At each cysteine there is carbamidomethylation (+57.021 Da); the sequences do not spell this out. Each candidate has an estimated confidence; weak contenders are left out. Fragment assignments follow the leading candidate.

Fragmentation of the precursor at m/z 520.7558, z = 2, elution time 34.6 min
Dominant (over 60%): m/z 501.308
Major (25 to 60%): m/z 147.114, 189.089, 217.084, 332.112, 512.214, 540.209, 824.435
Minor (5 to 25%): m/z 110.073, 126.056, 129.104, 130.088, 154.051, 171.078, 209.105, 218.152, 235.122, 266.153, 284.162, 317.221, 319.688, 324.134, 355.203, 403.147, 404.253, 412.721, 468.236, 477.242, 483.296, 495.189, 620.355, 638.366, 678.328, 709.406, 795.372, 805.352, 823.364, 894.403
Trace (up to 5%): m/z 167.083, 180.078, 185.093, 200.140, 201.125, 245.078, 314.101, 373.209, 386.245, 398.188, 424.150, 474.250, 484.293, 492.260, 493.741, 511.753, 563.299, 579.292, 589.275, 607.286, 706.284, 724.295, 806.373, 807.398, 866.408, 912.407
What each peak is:
110.073  imm. H
129.104  y(1)-H2O
130.088  y(1)-NH3
147.114  y(1)
167.083  internal-PS-H2O
185.093  internal-PS
189.089  a(2)
200.140  y(2)-H2O
201.125  y(2)-NH3
209.105  internal-AH
217.084  b(2)
218.152  y(2)
235.122  internal-HP
245.078  internal-ED
266.153  internal-PSV-H2O
284.162  internal-PSV
314.101  b(3)-H2O
317.221  y(3)
319.688  y(6)^2+
324.134  internal-DAH
332.112  b(3)
355.203  y(7)^2+
386.245  y(4)-H2O
403.147  b(4)
404.253  y(4)
412.721  y(8)^2+
468.236  y(9)-H2O^2+
477.242  y(9)^2+
483.296  y(5)-H2O
501.308  y(5)
511.753  p-H2O^2+
512.214  a(5)
540.209  b(5)
620.355  y(6)-H2O
638.366  y(6)
706.284  b(7)-H2O
709.406  y(7)
724.295  b(7)
795.372  a(8)
805.352  b(8)-H2O
823.364  b(8)
824.435  y(8)
866.408  a(9)
894.403  b(9)
Peptide call: SEDAHPSVAK
Est. probability: 0.99
Modified residues: none | Calculated mass: 1039.4934 Da | Precursor mass error: +3.5 ppm | Cleavages seen: 9 of 9 | Protein's organism: Homo sapiens | Observed mass: 1039.497 Da

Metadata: Taxon: Homo sapiens. Precursors were fragmented using HCD.